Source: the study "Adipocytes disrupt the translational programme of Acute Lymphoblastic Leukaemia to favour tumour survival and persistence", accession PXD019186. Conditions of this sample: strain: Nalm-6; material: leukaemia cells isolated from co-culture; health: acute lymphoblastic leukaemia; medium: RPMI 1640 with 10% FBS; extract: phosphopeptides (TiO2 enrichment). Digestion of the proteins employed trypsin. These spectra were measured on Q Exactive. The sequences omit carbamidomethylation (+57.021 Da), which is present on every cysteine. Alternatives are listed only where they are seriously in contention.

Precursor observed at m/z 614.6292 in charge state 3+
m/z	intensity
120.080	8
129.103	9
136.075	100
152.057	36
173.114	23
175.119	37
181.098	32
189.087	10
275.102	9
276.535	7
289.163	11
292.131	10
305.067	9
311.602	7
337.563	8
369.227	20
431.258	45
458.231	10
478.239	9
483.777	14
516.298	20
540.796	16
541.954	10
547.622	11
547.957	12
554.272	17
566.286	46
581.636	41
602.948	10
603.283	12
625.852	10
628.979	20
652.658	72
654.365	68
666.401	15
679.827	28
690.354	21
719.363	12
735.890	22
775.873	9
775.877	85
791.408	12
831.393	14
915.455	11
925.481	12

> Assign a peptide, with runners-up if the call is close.
#1 YQY[+79.9663]GGLNSGRPVTPPR [confident, 99%]

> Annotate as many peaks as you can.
{"136.075": "imm. Y", "775.877": "y14(2+)", "654.365": "y13(2+)", "431.258": "y8-H2O(2+)", "175.119": "y1", "369.227": "y3", "540.796": "y10(2+)", "666.401": "y6", "831.393": "y15-NH3(2+)", "483.777": "y9(2+)", "625.852": "y12(2+)", "292.131": "b2", "275.102": "b2-NH3"}

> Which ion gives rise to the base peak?
You are looking at imm. Y at m/z 136.075, which corresponds to the immonium ion of tyrosine.

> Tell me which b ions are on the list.
b2.

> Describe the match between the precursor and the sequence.
Referenced to the computed m/z of 614.6280, the error is +2.0 ppm.

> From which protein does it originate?
Serine/threonine-protein phosphatase PP1-beta catalytic subunit (PPP1CB, P62140), residues 304 to 319.